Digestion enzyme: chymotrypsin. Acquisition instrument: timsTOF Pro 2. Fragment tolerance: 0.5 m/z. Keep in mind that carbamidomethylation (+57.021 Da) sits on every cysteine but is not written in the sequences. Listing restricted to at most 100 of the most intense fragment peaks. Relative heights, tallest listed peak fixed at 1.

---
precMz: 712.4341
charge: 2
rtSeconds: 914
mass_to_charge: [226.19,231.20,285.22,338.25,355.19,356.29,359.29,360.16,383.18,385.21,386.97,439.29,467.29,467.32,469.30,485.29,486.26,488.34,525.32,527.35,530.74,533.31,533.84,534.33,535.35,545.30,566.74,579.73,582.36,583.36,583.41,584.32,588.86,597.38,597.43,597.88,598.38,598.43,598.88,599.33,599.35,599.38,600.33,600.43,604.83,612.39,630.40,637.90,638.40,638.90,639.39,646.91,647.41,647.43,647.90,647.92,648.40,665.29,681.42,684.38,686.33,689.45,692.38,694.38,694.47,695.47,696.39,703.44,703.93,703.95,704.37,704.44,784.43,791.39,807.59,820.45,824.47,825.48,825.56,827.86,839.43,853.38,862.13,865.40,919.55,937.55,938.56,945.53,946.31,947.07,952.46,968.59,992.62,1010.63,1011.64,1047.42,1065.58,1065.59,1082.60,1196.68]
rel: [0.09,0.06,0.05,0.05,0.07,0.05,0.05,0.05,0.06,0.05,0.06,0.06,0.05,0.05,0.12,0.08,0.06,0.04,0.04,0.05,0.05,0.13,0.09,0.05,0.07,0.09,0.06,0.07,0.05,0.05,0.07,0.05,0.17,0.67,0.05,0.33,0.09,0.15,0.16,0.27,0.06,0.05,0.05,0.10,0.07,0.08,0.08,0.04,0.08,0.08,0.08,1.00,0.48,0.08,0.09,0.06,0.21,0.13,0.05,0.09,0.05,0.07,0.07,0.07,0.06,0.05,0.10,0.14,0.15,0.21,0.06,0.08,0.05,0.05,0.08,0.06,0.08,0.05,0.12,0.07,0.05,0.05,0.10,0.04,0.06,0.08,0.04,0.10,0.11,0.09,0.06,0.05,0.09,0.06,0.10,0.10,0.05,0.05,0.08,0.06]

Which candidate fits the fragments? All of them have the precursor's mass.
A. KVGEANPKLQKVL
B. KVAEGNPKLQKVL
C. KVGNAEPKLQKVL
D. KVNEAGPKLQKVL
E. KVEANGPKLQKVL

Option: A; peptide: KVGEANPKLQKVL.

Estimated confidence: firm, 99%
Identified fragments: 231.20 (y2) | 285.22 (b3) | 359.29 (y3) | 467.32 (b5-H2O) | 469.30 (y4-H2O or b9++) | 485.29 (b5) | 533.31 (b10++) | 583.41 (y5-NH3) | 597.38 (b11++) | 599.33 (b6) | 600.43 (y5) | 646.91 (b12++) | 696.39 (b7) | 703.44 (prec-H2O++) | 824.47 (b8) | 825.56 (y7) | 919.55 (b9-H2O) | 937.55 (b9) | 938.56 (b9 isotope) | 992.62 (y9-H2O) | 1010.63 (y9) | 1065.59 (b10) | 1196.68 (y11)